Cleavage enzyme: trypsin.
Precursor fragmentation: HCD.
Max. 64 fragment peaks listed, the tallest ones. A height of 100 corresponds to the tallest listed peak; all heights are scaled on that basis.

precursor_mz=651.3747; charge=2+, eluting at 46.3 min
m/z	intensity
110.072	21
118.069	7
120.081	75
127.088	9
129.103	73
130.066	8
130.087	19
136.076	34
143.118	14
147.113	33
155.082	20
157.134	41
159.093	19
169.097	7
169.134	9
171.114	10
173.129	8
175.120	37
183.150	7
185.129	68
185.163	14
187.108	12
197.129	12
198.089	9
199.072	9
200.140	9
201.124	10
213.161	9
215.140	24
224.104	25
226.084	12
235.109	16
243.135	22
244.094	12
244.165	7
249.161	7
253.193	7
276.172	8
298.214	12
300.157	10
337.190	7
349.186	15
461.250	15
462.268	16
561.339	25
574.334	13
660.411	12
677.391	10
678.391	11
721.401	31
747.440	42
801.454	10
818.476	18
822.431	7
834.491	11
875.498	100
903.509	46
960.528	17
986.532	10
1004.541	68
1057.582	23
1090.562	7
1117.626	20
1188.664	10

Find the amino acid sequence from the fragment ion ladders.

Precursor at m/z 651.3747 and 2+, hence neutral mass 1300.735 Da.

With water plus a proton (19.018) as the starting point, the y ladder from the C-terminus reads:
y1 175.120: +156.102 = R
y3 349.186: +174.066 = a gap, perhaps A + C, or S + S
y4 462.268: +113.082 = L/I
y5 561.339: +99.071 = V
y6 660.411: +99.072 = V
y7 747.440: +87.029 = S
y8 818.476: +71.036 = A
y9 875.498: +57.022 = G
y10 1004.541: +129.043 = E
y11 1117.626: +113.085 = L/I
y12 1188.664: +71.038 = A
How far from the last y ion to MH+? 113.08 = L/I

b ions: N-terminus first, starting mass one proton (1.007):
b2 185.129: +184.122 = a gap, perhaps A + L/I
b3 298.214: +113.085 = L/I

Combined: LALEGASVVL<gap 174.066>R. These steps give only the mass of each gap. Read L as L or I.

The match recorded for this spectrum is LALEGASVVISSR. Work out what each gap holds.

The gap of 174.066 is SS, calculated 174.064.
Calculated mass 1300.735 Da; observed 1300.735 Da.

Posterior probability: 0.99
Explained peaks: 157.13 a2, 175.12 y1, 185.13 b2, 298.21 b3, 300.16 internal-LEG, 349.19 y3, 462.27 y4, 561.34 y5, 660.41 y6, 747.44 y7, 801.45 y8-NH3, 818.48 y8, 875.50 y9, 986.53 y10-H2O, 1004.54 y10, 1117.63 y11, 1188.66 y12